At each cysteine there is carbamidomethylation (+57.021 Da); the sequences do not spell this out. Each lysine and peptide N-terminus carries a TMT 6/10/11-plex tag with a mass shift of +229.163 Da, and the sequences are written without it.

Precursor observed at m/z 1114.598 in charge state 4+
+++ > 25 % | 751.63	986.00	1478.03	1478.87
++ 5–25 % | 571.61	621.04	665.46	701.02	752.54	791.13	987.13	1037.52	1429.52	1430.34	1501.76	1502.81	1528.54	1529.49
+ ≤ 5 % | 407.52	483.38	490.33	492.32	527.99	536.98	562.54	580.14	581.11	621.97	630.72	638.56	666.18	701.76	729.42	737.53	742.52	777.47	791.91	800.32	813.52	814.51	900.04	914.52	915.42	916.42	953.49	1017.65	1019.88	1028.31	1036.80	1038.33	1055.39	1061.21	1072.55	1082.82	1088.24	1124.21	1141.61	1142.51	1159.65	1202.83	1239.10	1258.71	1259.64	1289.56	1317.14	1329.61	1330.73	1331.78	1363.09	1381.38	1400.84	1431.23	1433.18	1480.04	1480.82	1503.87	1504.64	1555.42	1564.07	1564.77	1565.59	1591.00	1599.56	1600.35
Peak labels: [(490.33, "b2"), (621.04, "y3 or b10-H2O++"), (638.56, "y7++"), (665.46, "b11++"), (701.02, "b12++"), (751.63, "b13++"), (791.13, "b14-H2O++"), (813.52, "b5"), (914.52, "b6"), (915.42, "b6 M+1"), (986.00, "y26+++"), (1072.55, "b8"), (1329.61, "b11"), (1330.73, "b11 M+1"), (1429.52, "y25++"), (1478.03, "y26++"), (1501.76, "b13"), (1502.81, "b13 M+1"), (1528.54, "y27++"), (1564.07, "y28++")]
Ranked matches:
- IFPPETSASVAATPPPSTASAPAAVNSSASADKPLSNMK: 0.90
Modifications: only the fixed ones
Formula: C187[13C]12H323N46[15N]3O63S
Bonds covered: 9 of 38
Protein: Poly [ADP-ribose] polymerase 1 (PARP1, P09874)
Location: 356-394
Taxon: Homo sapiens
Measured neutral mass: 4454.363 Da
Order not fixed by the main ion series: I1-F2, P3-E5, S7-A8, S9-A11, P15-D32, K33-K39

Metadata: The sample under study is from Homo sapiens. Conditions of this sample: fraction: 18. The peptides come from proteins digested with trypsin. Note that the data were acquired on Orbitrap Fusion Lumos with CID fragmentation. Fragment m/z values are accurate only to about 0.5.